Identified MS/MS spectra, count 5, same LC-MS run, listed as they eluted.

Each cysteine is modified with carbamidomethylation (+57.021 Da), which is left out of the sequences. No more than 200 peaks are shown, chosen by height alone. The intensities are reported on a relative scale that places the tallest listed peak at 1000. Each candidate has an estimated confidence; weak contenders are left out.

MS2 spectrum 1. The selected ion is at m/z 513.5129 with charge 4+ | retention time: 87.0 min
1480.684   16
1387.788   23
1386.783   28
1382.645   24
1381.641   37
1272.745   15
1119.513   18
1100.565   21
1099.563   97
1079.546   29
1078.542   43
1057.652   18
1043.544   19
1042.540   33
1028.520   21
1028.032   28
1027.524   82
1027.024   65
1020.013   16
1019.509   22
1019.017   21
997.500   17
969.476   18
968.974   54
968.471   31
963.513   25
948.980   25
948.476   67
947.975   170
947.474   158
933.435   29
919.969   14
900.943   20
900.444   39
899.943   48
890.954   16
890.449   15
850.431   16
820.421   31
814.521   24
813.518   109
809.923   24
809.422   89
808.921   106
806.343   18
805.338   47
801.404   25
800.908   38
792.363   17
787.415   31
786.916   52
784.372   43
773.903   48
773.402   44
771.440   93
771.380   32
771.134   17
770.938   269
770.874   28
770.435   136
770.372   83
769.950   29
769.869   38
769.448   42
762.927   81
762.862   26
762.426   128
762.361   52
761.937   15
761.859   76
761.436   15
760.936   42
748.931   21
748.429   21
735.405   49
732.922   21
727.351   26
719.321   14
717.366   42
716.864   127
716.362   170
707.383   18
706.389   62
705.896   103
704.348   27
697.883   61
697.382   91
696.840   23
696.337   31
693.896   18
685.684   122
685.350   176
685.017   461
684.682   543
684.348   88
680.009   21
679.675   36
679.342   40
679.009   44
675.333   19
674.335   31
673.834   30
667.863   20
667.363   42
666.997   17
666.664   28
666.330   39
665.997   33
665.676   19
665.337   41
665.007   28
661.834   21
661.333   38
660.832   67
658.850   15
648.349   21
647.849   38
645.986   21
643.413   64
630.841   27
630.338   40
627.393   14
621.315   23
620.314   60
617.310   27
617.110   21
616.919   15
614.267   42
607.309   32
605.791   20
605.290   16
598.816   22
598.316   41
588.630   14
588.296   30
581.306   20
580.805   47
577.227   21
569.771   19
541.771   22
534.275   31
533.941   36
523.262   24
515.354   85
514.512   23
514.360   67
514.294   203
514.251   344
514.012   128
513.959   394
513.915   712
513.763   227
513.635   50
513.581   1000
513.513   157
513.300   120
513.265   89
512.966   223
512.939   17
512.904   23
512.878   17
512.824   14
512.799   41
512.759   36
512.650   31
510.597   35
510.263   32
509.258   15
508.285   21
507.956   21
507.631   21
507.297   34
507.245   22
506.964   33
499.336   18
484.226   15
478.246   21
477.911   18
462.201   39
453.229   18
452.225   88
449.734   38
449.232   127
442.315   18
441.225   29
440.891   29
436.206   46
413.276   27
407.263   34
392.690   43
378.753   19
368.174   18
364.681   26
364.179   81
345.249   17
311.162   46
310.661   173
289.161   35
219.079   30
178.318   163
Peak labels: 289.161 = y3 +GGR, 452.225 = y4 +Y, 523.262 = y5 +A, 620.314 = y6 +P, 310.661 = y6(2+), 792.363 = y8 +GD, 436.206 = z4, 507.245 = z5 +A, 719.321 = z7 +DP, 899.943 = z17(2+), 968.471 = z18(2+) +H, 645.986 = z18(3+), 368.174 = b3 +VHM, 580.805 = b10(2+), 630.338 = b11(2+) +V, 658.850 = b12(2+) +G, 716.362 = b13(2+) +D, 477.911 = b13(3+), 510.263 = b14(3+) +P, 533.941 = b15(3+) +A, 588.296 = b16(3+) +Y, 820.421 = c7, 773.402 = c14(2+), 808.921 = c15(2+) +A, 890.449 = c16(2+) +Y, 947.474 = c18(2+) +GG, 933.435 = b8-NH3, 509.258 = parent-NH3(4+), 513.513 = parent(4+), 684.348 = parent(3+), 453.229 = int. MAHI, 311.162 = y6(2+)+i, 478.246 = b13(3+)+i, 510.597 = b14(3+)+i, 513.763 = parent(4+)+i, 514.012 = parent(4+)+2i, 534.275 = b15(3+)+i, 581.306 = b10(2+)+i, 588.630 = b16(3+)+i, 621.315 = y6+i, 630.841 = b11(2+)+i, 716.864 = b13(2+)+i, 717.366 = b13(2+)+2i, 773.903 = c14(2+)+i, 809.422 = c15(2+)+i, 809.923 = c15(2+)+2i, 890.954 = c16(2+)+i, 900.444 = z17(2+)+i, 900.943 = z17(2+)+2i, 947.975 = c18(2+)+i, 948.476 = c18(2+)+2i, 948.980 = c18(2+)+3i, 968.974 = z18(2+)+i, 969.476 = z18(2+)+2i
Best match: VHMAHINFPLVGDPAYGGR (very high, 99%)
Share of listed intensity explained: 23%; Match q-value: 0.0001

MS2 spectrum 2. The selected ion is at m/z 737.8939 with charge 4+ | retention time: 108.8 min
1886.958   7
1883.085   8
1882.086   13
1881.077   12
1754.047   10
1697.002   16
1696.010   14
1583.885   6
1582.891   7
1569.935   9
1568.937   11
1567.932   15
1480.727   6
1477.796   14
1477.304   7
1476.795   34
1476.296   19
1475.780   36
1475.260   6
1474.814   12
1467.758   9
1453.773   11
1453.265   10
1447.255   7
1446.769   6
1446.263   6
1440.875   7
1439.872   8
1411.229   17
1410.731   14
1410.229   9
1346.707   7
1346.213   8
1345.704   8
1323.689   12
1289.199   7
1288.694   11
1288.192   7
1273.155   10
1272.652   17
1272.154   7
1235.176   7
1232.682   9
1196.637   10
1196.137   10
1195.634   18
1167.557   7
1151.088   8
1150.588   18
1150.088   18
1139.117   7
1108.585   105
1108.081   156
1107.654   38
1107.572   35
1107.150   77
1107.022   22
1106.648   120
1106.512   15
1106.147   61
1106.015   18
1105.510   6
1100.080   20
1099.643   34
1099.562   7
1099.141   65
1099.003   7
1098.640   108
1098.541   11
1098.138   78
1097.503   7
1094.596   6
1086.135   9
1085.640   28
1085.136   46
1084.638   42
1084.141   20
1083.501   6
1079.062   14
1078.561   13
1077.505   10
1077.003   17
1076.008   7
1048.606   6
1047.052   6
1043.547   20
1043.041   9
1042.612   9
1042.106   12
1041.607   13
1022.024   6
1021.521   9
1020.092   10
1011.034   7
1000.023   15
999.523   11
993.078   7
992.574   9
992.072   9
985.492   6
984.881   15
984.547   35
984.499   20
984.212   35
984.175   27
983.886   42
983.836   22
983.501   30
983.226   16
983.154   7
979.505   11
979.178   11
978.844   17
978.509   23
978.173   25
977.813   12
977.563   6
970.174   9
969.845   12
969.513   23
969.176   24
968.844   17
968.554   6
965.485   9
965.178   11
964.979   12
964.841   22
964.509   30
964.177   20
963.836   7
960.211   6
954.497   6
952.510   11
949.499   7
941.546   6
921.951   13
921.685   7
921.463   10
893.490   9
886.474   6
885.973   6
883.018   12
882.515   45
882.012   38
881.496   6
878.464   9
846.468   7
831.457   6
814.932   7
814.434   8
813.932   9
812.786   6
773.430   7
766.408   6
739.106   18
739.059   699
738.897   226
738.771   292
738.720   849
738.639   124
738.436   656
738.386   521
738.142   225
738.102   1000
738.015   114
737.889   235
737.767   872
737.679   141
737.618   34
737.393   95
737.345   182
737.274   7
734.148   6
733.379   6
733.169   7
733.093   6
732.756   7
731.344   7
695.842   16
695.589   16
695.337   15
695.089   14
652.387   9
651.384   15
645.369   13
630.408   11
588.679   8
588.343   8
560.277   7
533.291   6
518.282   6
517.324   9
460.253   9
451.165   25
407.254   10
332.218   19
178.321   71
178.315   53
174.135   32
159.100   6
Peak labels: 885.973 = y18(2+), 560.277 = z5, 813.932 = z17(2+), 999.523 = z21(2+), 1043.041 = z22(2+) +S, 1150.088 = z24(2+) +DV, 1107.572 = b11, 1094.596 = b23(2+), 651.384 = c6, 766.408 = c7 +D, 952.510 = c9 +VS, 1195.634 = c12 +TAA, 1323.689 = c13 +Q, 1011.034 = c21(2+), 1288.192 = c27(2+), 1345.704 = c28(2+) +D, 1410.229 = c29(2+) +E, 460.253 = b4-H2O, 407.254 = c3-H, 733.379 = parent-H2O(4+), 737.889 = parent(4+), 652.387 = c6+i, 738.142 = parent(4+)+i, 814.434 = z17(2+)+i, 814.932 = z17(2+)+2i, 886.474 = y18(2+)+i, 1000.023 = z21(2+)+i, 1043.547 = z22(2+)+i, 1150.588 = z24(2+)+i, 1151.088 = z24(2+)+2i, 1196.637 = c12+i, 1288.694 = c27(2+)+i, 1289.199 = c27(2+)+2i, 1346.213 = c28(2+)+i, 1346.707 = c28(2+)+2i, 1410.731 = c29(2+)+i, 1411.229 = c29(2+)+2i
Best match: YKVSVGDVSTAAQASNAVLAAAIANKGDEK (high, 90%)
Share of listed intensity explained: 9%; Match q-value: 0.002

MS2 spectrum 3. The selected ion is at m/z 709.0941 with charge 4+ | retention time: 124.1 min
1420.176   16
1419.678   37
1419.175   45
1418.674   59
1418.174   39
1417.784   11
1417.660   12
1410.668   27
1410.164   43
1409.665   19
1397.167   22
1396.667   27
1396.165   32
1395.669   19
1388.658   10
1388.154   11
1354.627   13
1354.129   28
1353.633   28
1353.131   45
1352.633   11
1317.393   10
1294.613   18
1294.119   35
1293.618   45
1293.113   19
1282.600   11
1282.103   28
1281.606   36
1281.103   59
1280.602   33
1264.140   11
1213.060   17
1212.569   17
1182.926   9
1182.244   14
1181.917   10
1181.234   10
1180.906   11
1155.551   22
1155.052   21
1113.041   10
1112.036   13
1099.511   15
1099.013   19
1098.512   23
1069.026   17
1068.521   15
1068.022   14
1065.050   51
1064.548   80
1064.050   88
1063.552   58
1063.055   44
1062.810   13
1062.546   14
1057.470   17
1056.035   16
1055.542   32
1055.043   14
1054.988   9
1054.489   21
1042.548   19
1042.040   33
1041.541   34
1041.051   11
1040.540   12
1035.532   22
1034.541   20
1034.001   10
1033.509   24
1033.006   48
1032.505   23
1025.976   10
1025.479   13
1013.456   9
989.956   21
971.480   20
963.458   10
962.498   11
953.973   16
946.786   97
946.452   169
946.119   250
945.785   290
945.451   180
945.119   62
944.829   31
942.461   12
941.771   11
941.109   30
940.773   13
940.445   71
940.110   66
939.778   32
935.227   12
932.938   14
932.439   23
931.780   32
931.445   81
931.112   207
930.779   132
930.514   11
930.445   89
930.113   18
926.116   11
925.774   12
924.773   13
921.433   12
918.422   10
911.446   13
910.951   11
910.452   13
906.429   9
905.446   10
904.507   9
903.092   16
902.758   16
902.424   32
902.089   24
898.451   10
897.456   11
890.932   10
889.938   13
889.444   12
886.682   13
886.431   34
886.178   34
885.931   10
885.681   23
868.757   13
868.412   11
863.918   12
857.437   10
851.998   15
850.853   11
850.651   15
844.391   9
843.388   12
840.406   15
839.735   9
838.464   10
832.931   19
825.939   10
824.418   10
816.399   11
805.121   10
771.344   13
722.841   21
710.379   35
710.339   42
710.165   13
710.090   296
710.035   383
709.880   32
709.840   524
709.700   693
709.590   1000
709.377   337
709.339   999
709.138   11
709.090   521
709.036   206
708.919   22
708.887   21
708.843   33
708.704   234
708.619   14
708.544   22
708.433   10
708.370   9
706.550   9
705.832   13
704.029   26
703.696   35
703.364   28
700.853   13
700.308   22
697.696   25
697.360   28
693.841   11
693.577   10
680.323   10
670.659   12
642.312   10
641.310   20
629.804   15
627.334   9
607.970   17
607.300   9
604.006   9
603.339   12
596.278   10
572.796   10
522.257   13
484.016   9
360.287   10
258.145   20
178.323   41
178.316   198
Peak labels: 693.841 = y13(2+), 897.456 = y16(2+) +FFI, 857.437 = z8, 971.480 = z9 +N, 889.444 = z16(2+), 1032.505 = z19(2+) +SAQ, 1068.022 = z20(2+) +A, 1293.113 = z24(2+), 700.308 = c6, 771.344 = c7 +A, 1057.470 = c10 +SAQ, 1098.512 = c20(2+), 1155.052 = c21(2+) +L, 1280.602 = c23(2+) +NH, 1352.633 = c25(2+) +SG, 902.089 = c25(3+), 709.090 = parent(4+), 945.119 = parent(3+), 709.339 = parent(4+)+i, 709.590 = parent(4+)+2i, 709.840 = parent(4+)+3i, 889.938 = z16(2+)+i, 902.424 = c25(3+)+i, 902.758 = c25(3+)+2i, 903.092 = c25(3+)+3i, 945.451 = parent(3+)+i, 945.785 = parent(3+)+2i, 946.119 = parent(3+)+3i, 1033.006 = z19(2+)+i, 1033.509 = z19(2+)+2i, 1068.521 = z20(2+)+i, 1069.026 = z20(2+)+2i, 1099.013 = c20(2+)+i, 1099.511 = c20(2+)+2i, 1155.551 = c21(2+)+i, 1281.103 = c23(2+)+i, 1281.606 = c23(2+)+2i, 1282.103 = c23(2+)+3i, 1293.618 = z24(2+)+i, 1294.119 = z24(2+)+2i, 1294.613 = z24(2+)+3i
Best match: TMEPHSASAQFFINVADNAFLNHSGK (high, 90%)
Share of listed intensity explained: 43%; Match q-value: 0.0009

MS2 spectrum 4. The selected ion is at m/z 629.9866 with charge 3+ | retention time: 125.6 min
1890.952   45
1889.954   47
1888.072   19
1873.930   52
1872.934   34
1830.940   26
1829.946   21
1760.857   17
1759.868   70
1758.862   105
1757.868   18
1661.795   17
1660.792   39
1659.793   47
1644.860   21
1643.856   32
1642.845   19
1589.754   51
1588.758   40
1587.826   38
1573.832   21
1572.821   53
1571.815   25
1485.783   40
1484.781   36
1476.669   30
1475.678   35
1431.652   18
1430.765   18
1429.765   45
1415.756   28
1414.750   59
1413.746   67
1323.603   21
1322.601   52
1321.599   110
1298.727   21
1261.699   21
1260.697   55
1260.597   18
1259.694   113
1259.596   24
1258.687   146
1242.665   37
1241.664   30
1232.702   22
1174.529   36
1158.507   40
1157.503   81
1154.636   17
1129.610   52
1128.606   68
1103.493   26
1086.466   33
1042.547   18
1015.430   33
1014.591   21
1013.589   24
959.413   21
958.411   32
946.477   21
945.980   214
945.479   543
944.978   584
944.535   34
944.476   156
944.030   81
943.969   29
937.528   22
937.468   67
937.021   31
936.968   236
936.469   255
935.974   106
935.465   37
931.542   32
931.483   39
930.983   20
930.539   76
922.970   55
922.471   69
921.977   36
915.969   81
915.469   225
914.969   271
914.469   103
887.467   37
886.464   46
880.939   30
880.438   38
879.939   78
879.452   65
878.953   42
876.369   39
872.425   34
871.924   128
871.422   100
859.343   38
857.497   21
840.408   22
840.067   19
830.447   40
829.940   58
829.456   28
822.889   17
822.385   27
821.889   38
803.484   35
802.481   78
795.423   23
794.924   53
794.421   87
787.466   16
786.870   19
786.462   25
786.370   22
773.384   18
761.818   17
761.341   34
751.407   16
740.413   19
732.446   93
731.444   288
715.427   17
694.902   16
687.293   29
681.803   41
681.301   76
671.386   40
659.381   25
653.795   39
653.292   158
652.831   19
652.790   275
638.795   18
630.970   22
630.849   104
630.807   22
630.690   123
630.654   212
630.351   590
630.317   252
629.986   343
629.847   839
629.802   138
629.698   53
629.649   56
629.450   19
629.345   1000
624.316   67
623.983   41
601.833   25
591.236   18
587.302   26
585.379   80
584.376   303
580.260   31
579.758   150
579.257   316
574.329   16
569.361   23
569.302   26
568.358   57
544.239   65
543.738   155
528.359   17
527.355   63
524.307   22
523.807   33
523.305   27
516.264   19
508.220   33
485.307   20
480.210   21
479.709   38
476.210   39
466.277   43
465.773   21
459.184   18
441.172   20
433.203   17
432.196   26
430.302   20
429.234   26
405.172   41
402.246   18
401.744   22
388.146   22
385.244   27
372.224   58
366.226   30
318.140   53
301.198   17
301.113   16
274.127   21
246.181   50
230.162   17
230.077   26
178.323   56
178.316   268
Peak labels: 246.181 = y2 +VK, 430.302 = y4 +IA, 527.355 = y5 +P, 584.376 = y6 +G, 731.444 = y7 +F, 366.226 = y7(2+), 802.481 = y8 +A, 401.744 = y8(2+), 930.539 = y10 +GA, 465.773 = y10(2+), 1429.765 = y15, 1587.826 = y17 +SA, 794.421 = y17(2+), 829.940 = y18(2+) +A, 230.162 = z2 +VK, 301.198 = z3 +A, 568.358 = z6 +GPI, 715.427 = z7 +F, 786.462 = z8 +A, 857.497 = z9 +A, 1013.589 = z11 +VG, 1128.606 = z12 +D, 1298.727 = z14 +IG, 1413.746 = z15 +D, 1484.781 = z16 +A, 1571.815 = z17 +S, 1642.845 = z18 +A, 878.953 = z19(2+) +N, 230.077 = b2 +DN, 301.113 = b3 +A, 388.146 = b4 +S, 459.184 = b5 +A, 687.293 = b7 +DI, 859.343 = b9 +GD, 958.411 = b10 +V, 1015.430 = b11 +G, 1086.466 = b12 +A, 1157.503 = b13 +A, 318.140 = c3 +DNA, 405.172 = c4 +S, 476.210 = c5 +A, 591.236 = c6 +D, 761.341 = c8 +IG, 876.369 = c9 +D, 1103.493 = c12 +VGA, 1174.529 = c13 +A, 1321.599 = c14 +F, 1475.678 = c16 +GP, 1588.758 = c17 +I, 1659.793 = c18 +A, 1758.862 = c19 +V, 569.361 = z6+H, 787.466 = z8+H, 1014.591 = z11+H, 1414.750 = z15+H, 1485.783 = z16+H, 1572.821 = z17+H, 1643.856 = z18+H, 441.172 = b5-H2O, 623.983 = parent-H2O(3+), 624.316 = parent-NH3(3+), 629.986 = parent(3+), 944.476 = parent(2+), 402.246 = y8(2+)+i, 528.359 = y5+i, 585.379 = y6+i, 630.317 = parent(3+)+i, 630.654 = parent(3+)+2i, 732.446 = y7+i, 794.924 = y17(2+)+i, 795.423 = y17(2+)+2i, 803.484 = y8+i, 830.447 = y18(2+)+i, 879.452 = z19(2+)+i, 931.542 = y10+i, 959.413 = b10+i, 1129.610 = z12+i, 1158.507 = b13+i, 1322.601 = c14+i, 1323.603 = c14+2i, 1415.756 = z15+H+i, 1430.765 = y15+i, 1476.669 = c16+i, 1573.832 = z17+H+i, 1589.754 = c17+i, 1644.860 = z18+H+i, 1660.792 = c18+i, 1661.795 = c18+2i, 1759.868 = c19+i, 1760.857 = c19+2i
Best match: DNASADIGDVGAAFGPIAVK (very high, 99%)
Share of listed intensity explained: 33%; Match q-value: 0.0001

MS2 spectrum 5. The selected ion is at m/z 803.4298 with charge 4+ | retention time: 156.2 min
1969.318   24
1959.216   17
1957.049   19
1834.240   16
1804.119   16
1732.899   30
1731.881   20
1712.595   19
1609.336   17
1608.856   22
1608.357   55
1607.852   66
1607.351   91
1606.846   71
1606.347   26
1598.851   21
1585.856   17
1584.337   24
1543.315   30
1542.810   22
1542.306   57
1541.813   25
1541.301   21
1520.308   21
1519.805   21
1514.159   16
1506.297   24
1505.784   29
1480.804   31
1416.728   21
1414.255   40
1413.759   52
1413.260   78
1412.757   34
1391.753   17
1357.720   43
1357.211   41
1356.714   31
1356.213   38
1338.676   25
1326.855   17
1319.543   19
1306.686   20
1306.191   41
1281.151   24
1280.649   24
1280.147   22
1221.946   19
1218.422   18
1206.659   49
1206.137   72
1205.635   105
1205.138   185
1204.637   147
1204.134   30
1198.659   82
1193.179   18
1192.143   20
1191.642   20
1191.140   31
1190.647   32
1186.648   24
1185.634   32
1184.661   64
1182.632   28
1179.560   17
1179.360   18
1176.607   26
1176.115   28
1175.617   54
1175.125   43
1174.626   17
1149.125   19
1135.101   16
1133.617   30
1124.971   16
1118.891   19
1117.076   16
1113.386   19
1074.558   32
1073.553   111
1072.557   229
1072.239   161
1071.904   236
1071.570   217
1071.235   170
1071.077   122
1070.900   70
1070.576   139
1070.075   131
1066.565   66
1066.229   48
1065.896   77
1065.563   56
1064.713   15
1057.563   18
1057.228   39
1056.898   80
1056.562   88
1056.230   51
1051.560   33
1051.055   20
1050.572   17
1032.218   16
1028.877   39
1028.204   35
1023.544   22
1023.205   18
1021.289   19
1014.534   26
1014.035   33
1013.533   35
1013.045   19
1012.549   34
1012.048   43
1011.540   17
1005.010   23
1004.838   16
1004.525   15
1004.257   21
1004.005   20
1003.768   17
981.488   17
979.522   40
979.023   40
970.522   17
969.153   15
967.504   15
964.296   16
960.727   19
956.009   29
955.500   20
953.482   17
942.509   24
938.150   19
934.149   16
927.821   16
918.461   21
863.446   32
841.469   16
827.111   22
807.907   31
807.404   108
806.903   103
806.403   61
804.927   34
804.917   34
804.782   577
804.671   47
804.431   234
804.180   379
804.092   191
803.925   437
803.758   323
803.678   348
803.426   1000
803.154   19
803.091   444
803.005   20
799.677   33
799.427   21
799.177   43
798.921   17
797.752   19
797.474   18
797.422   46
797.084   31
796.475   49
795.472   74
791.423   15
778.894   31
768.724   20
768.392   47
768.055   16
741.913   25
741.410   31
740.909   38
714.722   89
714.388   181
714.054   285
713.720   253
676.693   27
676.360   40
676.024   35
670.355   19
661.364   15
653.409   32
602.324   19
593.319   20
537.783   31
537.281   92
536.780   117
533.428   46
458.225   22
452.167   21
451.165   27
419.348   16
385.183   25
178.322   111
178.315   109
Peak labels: 1072.557 = y10, 536.780 = y10(2+), 1185.634 = y11 +I, 593.319 = y11(2+), 1416.728 = y27(2+), 602.324 = z6, 1731.881 = z16, 1051.055 = z20(2+), 1280.147 = z24(2+), 1013.533 = b19(2+), 676.024 = b19(3+), 713.720 = b20(3+) +I, 653.409 = c6, 1480.804 = c14, 740.909 = c14(2+), 1356.213 = c25(2+), 1412.757 = c26(2+) +L, 1505.784 = c28(2+) +DA, 1541.301 = c29(2+) +A, 1732.899 = z16+H, 1190.647 = b11-NH3, 1004.525 = b19-H2O(2+), 1005.010 = b19-NH3(2+), 798.921 = parent-H2O(4+), 799.177 = parent-NH3(4+), 803.426 = parent(4+), 1070.900 = parent(3+), 537.281 = y10(2+)+i, 537.783 = y10(2+)+2i, 676.360 = b19(3+)+i, 676.693 = b19(3+)+2i, 714.054 = b20(3+)+i, 714.388 = b20(3+)+2i, 714.722 = b20(3+)+3i, 741.410 = c14(2+)+i, 741.913 = c14(2+)+2i, 799.427 = parent-NH3(4+)+i, 799.677 = parent-NH3(4+)+2i, 803.678 = parent(4+)+i, 803.925 = parent(4+)+2i, 804.180 = parent(4+)+3i, 1014.035 = b19(2+)+i, 1014.534 = b19(2+)+2i, 1051.560 = z20(2+)+i, 1071.235 = parent(3+)+i, 1071.570 = parent(3+)+2i, 1071.904 = parent(3+)+3i, 1073.553 = y10+i, 1074.558 = y10+2i, 1191.642 = b11-NH3+i, 1280.649 = z24(2+)+i, 1281.151 = z24(2+)+2i, 1356.714 = c25(2+)+i, 1357.211 = c25(2+)+2i, 1357.720 = c25(2+)+3i, 1413.260 = c26(2+)+i, 1413.759 = c26(2+)+2i, 1414.255 = c26(2+)+3i, 1506.297 = c28(2+)+i, 1541.813 = c29(2+)+i, 1542.306 = c29(2+)+2i, 1542.810 = c29(2+)+3i
Best match: HKLAVSTLEDLAQGSFQTVIPEIDTLDAAK (high, 90%)
Share of listed intensity explained: 45%; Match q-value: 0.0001

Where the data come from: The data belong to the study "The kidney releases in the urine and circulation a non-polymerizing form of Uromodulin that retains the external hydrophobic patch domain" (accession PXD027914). Sample details: organism: Homo sapiens; method: Orbitrap Fusion Lumos, trypsin digest, EThcD. The protease here was trypsin. The fragments were produced by EThcD.